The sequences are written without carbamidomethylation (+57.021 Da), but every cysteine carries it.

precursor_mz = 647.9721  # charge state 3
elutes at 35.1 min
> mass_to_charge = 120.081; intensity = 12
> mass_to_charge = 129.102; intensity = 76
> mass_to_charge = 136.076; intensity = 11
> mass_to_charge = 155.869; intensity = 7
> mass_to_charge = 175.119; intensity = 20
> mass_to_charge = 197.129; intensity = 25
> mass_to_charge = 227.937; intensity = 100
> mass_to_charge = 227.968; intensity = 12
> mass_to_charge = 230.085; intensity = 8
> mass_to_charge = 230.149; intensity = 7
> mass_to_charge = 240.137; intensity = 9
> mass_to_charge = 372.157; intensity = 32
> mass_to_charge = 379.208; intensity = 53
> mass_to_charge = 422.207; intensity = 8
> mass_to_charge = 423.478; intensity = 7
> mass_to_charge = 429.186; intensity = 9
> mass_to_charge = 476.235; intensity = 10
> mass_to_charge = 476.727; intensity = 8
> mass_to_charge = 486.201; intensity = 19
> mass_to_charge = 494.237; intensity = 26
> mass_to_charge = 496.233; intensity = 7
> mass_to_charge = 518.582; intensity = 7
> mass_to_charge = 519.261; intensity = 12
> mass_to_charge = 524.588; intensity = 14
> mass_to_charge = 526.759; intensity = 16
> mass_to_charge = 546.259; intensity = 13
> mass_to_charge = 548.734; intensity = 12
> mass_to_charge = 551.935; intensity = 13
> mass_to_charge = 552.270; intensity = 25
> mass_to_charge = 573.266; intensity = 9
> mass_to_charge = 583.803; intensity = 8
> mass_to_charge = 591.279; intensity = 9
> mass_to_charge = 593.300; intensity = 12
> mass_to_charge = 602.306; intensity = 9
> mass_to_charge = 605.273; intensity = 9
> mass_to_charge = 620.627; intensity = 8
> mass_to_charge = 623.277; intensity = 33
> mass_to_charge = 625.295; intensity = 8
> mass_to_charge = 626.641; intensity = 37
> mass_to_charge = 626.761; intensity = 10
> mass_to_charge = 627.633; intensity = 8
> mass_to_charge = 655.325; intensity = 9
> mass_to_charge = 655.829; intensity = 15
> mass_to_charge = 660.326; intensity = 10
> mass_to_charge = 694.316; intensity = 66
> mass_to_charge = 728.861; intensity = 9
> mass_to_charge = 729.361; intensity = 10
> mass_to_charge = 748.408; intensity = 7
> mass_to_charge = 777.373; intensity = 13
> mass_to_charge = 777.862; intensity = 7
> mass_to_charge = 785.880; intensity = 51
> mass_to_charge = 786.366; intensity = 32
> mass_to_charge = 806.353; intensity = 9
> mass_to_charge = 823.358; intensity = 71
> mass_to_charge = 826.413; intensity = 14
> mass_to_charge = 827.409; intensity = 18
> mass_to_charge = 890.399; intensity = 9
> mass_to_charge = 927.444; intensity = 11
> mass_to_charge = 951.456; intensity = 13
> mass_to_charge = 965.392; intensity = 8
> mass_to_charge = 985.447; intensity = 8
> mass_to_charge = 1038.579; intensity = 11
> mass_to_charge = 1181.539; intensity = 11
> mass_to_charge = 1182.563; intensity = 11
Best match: (-17.03)-QIM(+15.99)GGFKETKEAEDGFR - secure, 99%
Theoretical neutral mass: 1940.8938 Da; Error: +0.3 ppm; Matched intensity: 54%; Observed mass: 1940.894 Da
Explained peaks: y1 (175.119) | y3 (379.208) | y4 (494.237) | y5 (623.277) | y6 (694.316) | y7 (823.358) | y8 (951.456) | y8++ (476.235) | y9++ (526.759) | y10 (1181.539) | y10++ (591.279) | y11++ (655.325) | y12++ (728.861) | y14++ (785.880) | y15+++ (573.266) | b3 (372.157) | b4 (429.186) | b5 (486.201) | b8 (890.399) | b9++ (496.233) | b12++ (660.326) | y5-H2O (605.273) | y14-NH3++ (777.373) | b5-CH4SO (422.207) | b8-CH4SO (826.413) | a2 (197.129) | prec-CH4SO+++ (626.641) | internal-TK (230.149) | immonium F (120.081) | y12++ 13C (729.361)

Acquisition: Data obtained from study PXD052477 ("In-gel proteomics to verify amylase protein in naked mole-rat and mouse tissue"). Organisms in this study: Mus musculus and Heterocephalus glaber. Enzyme used for proteolysis: trypsin. Mass spectrometer Orbitrap Exploris 480, fragmentation HCD.